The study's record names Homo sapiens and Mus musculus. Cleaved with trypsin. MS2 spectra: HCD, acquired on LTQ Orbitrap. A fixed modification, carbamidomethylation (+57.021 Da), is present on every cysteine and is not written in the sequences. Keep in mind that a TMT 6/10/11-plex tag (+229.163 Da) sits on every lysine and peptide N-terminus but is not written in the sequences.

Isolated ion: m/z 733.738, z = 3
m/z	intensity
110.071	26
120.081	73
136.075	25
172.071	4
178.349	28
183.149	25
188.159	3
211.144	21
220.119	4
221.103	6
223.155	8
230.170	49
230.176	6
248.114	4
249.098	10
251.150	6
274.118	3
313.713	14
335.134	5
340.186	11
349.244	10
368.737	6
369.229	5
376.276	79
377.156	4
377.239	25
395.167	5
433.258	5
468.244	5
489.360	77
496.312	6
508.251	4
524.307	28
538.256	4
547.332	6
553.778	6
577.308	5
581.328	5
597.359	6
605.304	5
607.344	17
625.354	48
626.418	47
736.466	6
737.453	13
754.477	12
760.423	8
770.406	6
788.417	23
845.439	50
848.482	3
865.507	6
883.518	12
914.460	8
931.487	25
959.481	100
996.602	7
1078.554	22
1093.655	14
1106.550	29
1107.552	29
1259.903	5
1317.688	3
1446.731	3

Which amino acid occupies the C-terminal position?
Lysine, i.e. K.

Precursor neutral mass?
From (m/z − 1.00728) × 3 we get 2198.192 Da.

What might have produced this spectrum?
FFTYGNFPLEQHLK (0.99)

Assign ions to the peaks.
110.071 is imm. H | 120.081 is imm. F | 136.075 is imm. Y | 172.071 is internal GN | 183.149 is internal PL-CO | 211.144 is internal PL | 223.155 is internal HL-CO | 230.170 is cleaved tag | 251.150 is internal HL | 313.713 is y3(2+) | 335.134 is internal YGN | 340.186 is internal PLE | 349.244 is a1 | 369.229 is y4-NH3(2+) | 376.276 is y1 | 377.156 is internal EQH-H2O | 377.239 is b1 | 395.167 is internal EQH | 433.258 is y5-H2O(2+) | 468.244 is internal PLEQ | 489.360 is y2 | 496.312 is a2 | 508.251 is internal LEQH | 524.307 is b2 | 547.332 is y7(2+) | 597.359 is a3 | 605.304 is internal PLEQH | 607.344 is b3-H2O | 625.354 is b3 | 626.418 is y3 | 736.466 is y4-H2O | 737.453 is y4-NH3 | 754.477 is y4 | 760.423 is a4 | 770.406 is b4-H2O | 788.417 is b4 | 845.439 is b5 | 865.507 is y5-H2O | 883.518 is y5 | 931.487 is a6 | 959.481 is b6 | 996.602 is y6 | 1078.554 is a7 | 1093.655 is y7 | 1106.550 is b7 | 1107.552 is b7 M+1

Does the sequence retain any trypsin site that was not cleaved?
No missed cleavages.